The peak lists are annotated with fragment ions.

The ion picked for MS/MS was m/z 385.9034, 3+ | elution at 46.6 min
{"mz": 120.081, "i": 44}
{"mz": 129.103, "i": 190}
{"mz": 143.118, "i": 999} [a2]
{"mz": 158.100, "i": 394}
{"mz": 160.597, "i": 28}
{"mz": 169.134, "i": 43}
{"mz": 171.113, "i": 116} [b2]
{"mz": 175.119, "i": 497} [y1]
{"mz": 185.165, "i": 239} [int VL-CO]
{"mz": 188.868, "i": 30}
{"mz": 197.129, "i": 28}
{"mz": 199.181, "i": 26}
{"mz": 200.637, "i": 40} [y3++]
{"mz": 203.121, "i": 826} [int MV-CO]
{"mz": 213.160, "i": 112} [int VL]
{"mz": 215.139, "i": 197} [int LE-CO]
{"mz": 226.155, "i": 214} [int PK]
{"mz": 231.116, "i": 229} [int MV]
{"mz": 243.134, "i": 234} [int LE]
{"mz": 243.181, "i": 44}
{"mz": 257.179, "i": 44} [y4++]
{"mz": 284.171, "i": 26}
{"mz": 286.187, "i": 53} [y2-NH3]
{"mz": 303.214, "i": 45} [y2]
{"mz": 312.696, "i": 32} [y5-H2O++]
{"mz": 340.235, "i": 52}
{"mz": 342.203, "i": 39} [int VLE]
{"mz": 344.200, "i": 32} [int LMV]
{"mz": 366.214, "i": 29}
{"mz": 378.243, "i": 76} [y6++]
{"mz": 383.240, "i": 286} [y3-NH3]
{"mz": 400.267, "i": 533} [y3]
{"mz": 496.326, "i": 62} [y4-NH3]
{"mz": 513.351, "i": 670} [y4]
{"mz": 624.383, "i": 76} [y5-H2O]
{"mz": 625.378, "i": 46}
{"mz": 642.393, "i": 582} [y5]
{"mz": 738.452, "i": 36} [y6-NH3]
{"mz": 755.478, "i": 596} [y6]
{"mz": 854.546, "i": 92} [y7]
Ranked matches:
1) GLMVLELPKR (0.99)
Modifications: none; Monoisotopic mass: 1154.6846 Da; Error: +3.3 ppm; Explained intensity: 88%; Cleavages seen: 8 of 9; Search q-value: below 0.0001; Protein's organism: Homo sapiens

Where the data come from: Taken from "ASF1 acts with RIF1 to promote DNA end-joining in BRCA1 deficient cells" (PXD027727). The sample derives from Homo sapiens. Sample details: strain: HEK293T; material: cells; genotype: overexpression of SFB-tagged ASF1A; treatment: bait: SFB-ASF1A; extract: tandem affinity purification. Enzyme: trypsin. Setup: Q Exactive HF, HCD.